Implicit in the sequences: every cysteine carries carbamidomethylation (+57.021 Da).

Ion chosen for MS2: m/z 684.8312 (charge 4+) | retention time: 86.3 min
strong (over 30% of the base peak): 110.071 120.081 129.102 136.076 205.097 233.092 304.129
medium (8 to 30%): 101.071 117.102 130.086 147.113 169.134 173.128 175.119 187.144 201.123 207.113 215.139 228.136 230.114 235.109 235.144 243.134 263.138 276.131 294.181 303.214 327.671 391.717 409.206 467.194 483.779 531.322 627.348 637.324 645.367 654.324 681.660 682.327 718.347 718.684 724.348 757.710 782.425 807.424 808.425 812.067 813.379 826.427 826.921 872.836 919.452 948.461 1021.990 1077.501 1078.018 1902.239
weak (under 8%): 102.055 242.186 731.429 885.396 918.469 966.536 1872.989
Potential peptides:
#1 (+27.99)-GFAYVQFEDVRDAEDALHNLDRK, 80%
#2 another sequence or form, 20%
Fragment assignments:
m/z 101.071: imm(Q)
m/z 102.055: imm(E)
m/z 110.071: imm(H)
m/z 120.081: imm(F)
m/z 129.102: y1-H2O
m/z 130.086: y1-NH3
m/z 136.076: imm(Y)
m/z 147.113: y1
m/z 205.097: a2
m/z 207.113: int AY-CO
m/z 228.136: int VQ
m/z 233.092: b2
m/z 235.109: int AY
m/z 235.144: int YV-CO
m/z 263.138: int YV
m/z 276.131: a3
m/z 303.214: y2
m/z 304.129: b3
m/z 391.717: y6++
m/z 467.194: b4
m/z 483.779: y8++
m/z 531.322: y4
m/z 627.348: y5-H2O
m/z 645.367: y5
m/z 681.660: y17+++
m/z 724.348: y18+++
m/z 782.425: y6
m/z 826.427: y14++
m/z 826.921: y14++ isotope
m/z 948.461: y16++
m/z 966.536: y8
m/z 1021.990: y17++
m/z 1077.501: y18-NH3++

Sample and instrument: Origin (species): Homo sapiens. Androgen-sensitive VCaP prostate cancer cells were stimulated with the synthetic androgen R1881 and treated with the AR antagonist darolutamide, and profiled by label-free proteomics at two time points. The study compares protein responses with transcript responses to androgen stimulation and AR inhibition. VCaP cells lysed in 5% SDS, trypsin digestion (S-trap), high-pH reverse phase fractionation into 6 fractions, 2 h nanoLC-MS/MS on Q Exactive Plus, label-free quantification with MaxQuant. Recorded for this sample: strain: VCaP; material: prostate cancer cell line. Digestion was done with trypsin. The instrument was Q Exactive Plus, and the fragmentation method was HCD.